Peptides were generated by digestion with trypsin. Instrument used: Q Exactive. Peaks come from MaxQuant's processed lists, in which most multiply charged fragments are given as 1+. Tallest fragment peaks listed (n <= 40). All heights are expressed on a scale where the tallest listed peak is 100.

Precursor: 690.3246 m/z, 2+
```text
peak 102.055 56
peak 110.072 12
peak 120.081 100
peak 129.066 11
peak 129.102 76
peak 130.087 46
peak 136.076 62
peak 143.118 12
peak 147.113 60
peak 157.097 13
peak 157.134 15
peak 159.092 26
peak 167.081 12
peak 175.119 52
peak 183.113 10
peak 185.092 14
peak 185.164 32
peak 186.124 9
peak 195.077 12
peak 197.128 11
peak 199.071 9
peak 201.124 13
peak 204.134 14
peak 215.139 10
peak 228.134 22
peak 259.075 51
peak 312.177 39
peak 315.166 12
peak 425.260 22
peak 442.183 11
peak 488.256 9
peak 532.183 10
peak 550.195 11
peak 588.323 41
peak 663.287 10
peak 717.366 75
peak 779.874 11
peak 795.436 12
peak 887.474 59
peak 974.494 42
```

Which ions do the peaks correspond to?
{"immonium F": 120.081, "y5": 717.366, "immonium Y": 136.076, "y7": 887.474, "immonium E": 102.055, "y1": 175.119, "b2": 259.075, "y8": 974.494, "y4": 588.323, "y2": 312.177, "y3": 425.260, "b2-CH4SO": 195.077, "immonium H": 110.072, "b5": 550.195, "b5-H2O": 532.183, "b6": 663.287}

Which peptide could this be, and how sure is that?
(pyro)-QM(ox)FSGLEYLHR
Assignment confidence: very strong